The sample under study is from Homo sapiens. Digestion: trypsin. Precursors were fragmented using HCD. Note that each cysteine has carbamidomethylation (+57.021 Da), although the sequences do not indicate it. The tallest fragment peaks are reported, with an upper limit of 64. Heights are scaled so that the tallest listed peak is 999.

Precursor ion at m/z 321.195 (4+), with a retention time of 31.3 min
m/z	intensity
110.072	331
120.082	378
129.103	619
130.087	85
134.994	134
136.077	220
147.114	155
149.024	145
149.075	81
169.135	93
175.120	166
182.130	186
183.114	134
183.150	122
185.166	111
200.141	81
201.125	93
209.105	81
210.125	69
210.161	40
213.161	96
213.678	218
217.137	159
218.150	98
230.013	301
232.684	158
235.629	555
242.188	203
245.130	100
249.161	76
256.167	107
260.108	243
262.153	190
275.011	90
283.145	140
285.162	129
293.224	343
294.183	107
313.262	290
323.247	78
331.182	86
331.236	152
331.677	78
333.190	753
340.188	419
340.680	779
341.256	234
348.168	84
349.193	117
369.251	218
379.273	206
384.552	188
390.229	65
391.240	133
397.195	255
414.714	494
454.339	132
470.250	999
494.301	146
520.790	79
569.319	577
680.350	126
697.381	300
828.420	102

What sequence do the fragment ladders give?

Precursor (4+) at m/z 321.195: neutral mass 1280.751 Da.

y series, C-terminal end first, starting from the mass of water plus a proton (19.018):
y1 175.120: +156.102 = R
y2 262.153: +87.033 = S
y3 333.190: +71.037 = A
y4 470.250: +137.060 = H
y5 569.319: +99.069 = V
y6 697.381: +128.062 = Q
y7 828.420: +131.039 = M
Last y ion to whole peptide (MH+): 453.34 = a gap, left open

Starting from a proton (1.007), the b series reads from the N-terminus:
b2 242.188: +241.181 = possibly K + L/I (order not shown)
b3 341.256: +99.068 = V
b4 454.339: +113.083 = L/I

Putting the steps together: <gap 241.181>VLMQVHASR. This is not a full sequence. Leu and Ile weigh the same, so both are written L.

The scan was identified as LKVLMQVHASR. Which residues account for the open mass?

The gap of 241.181 is LK, calculated 241.179.
Calculated mass 1280.739 Da; observed 1280.751 Da.

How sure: 99%
Matched peaks:
110.072 imm H
175.120 y1
185.166 int. VL-CO
209.105 int. HA
213.161 int. VL
235.629 y4++
242.188 b2
260.108 int. MQ
262.153 y2
285.162 y5++
313.262 a3
323.247 b3-H2O
333.190 y3
340.188 y6-H2O++
340.680 y6-NH3++
341.256 b3
349.193 y6++
390.229 y10+++
414.714 y7++
454.339 b4
470.250 y4
520.790 y9++
569.319 y5
680.350 y6-NH3
697.381 y6
828.420 y7